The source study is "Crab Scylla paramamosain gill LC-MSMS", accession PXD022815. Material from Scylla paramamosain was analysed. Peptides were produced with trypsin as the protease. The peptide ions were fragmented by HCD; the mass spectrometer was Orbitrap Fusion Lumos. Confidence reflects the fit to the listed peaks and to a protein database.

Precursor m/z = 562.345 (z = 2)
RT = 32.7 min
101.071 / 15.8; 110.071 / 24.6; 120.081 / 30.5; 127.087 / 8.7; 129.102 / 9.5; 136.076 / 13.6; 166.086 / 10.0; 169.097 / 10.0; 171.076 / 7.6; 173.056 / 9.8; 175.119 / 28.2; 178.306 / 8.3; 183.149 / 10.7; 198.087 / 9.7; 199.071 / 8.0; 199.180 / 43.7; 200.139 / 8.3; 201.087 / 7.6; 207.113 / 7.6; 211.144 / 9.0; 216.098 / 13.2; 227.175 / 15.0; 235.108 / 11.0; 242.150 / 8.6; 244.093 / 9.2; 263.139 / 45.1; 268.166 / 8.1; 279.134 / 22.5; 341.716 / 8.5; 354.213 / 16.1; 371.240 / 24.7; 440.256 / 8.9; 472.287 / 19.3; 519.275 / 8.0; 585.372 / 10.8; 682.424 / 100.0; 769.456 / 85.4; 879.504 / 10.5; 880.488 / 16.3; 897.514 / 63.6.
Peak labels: {"y1 +R": 175.119, "y3 +PV": 371.240, "y4 +T": 472.287, "y5 +L": 585.372, "y6 +P": 682.424, "y6++": 341.716, "y7 +S": 769.456, "y8 +Q": 897.514, "b2 +LL": 227.175, "y3-NH3": 354.213, "y8-H2O": 879.504, "y8-NH3": 880.488, "y8-H2O++": 440.256, "a2": 199.180, "internal PL-CO": 183.149, "internal QS-H2O": 198.087, "internal PL": 211.144, "internal QS": 216.098, "internal LQ": 242.150, "immonium Q": 101.071}
Top candidate: LLQSPLTPVR 0.99
Mods: none
Monoisotopic mass: 1122.6761 Da
Termini: one end was not made by the enzyme
Stretches of unproven order: P8-V9